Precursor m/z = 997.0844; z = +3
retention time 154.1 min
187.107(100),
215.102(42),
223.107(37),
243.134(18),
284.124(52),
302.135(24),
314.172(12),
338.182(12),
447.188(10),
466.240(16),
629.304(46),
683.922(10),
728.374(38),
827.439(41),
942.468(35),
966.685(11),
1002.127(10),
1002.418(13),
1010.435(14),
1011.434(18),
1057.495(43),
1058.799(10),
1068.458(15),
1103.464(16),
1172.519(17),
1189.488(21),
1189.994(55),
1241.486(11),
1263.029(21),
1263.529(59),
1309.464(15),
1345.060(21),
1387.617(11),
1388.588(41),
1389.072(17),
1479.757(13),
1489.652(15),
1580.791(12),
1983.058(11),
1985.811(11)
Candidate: DVSYFGDADQFSFTGSADDDVVYQYR, carrying a sodium ion in place of a proton (+21.982 Da) at an undetermined site [90%]
Protein match: Uncharacterized protein (CT1804, Q8KBI3) | Protein positions: 50-75
Annotated peaks: a2 187.107, b2 215.102, b3-H2O 284.124, b3 302.135, int(DVV) 314.172, y2 338.182, b4-H2O 447.188, y3 466.240, y4 629.304, y5 728.374, y6 827.439, y7 942.468, y8 1057.495, y19²⁺ 1103.464, y9 1172.519, y21²⁺ 1189.488, y21²⁺ 13C 1189.994, y22²⁺ 1263.029, y22²⁺ 13C 1263.529, y12 1387.617

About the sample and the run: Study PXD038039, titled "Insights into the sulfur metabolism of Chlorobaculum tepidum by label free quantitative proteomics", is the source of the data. Species of origin: Chlorobaculum tepidum TLS. Recorded for this sample: material: whole cell lysate; time: 20 hours post incubation. The sample was digested using trypsin. These are HCD spectra.